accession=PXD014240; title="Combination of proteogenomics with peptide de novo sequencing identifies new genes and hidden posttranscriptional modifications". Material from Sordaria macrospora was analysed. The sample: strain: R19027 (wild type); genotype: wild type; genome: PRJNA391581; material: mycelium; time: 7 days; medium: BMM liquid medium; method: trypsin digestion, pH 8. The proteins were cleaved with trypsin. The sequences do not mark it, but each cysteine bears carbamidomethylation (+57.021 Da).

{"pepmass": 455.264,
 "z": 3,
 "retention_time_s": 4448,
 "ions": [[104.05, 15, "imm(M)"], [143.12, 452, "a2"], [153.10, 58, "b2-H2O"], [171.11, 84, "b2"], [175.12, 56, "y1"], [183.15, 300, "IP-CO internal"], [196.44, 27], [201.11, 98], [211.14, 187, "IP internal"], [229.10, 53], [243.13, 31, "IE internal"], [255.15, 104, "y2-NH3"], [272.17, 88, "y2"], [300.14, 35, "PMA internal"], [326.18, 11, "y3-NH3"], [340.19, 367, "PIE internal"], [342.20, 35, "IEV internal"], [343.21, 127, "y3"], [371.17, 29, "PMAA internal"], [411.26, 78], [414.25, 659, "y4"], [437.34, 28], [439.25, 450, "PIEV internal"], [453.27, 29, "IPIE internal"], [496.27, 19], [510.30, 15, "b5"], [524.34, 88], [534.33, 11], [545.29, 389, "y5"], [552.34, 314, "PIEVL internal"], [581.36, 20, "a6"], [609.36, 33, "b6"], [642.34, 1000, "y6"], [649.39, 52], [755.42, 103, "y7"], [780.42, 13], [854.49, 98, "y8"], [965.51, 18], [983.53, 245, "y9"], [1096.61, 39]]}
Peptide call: GIPIEVLPMAAPR (very strong)
Explained intensity: 91%
Cleavages seen: 10 of 12
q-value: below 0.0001
From protein: Ribose-5-phosphate isomerase (SMACR_12866, A0A8S8ZPQ9)
Protein positions: 260-272
Protein's organism: Sordaria macrospora
Order taken from the database: G1-I2, P3-I4